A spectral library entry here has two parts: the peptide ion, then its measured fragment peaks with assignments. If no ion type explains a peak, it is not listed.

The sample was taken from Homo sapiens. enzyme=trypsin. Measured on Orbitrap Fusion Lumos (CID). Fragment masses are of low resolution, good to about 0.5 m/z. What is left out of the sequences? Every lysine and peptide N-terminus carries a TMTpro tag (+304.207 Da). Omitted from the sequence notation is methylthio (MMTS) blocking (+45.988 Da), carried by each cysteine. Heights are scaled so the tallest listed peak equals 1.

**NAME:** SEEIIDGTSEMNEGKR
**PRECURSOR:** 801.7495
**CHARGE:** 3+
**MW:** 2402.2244
#m/z | height | Ion
392.22 | 0.054 | b1
503.26 | 0.041 | b2-H2O
519.95 | 0.099 | y6^2
521.26 | 0.070 | b2
627.80 | 0.047 | y8^2
650.34 | 0.089 | b3
678.27 | 0.051 | y9^2
706.97 | 1.000 | y10^2
763.38 | 0.224 | b4
795.74 | 0.196 | parent-H2O^3
876.55 | 0.101 | b5
877.52 | 0.112 | y13^2
941.93 | 0.149 | y14^2
991.55 | 0.600 | b6
992.51 | 0.137 | b6 M+1
1115.28 | 0.195 | b15^2
1254.56 | 0.042 | y8
1365.76 | 0.077 | b10
1412.82 | 0.103 | y10
1527.78 | 0.047 | y11
Estimated probability: 99%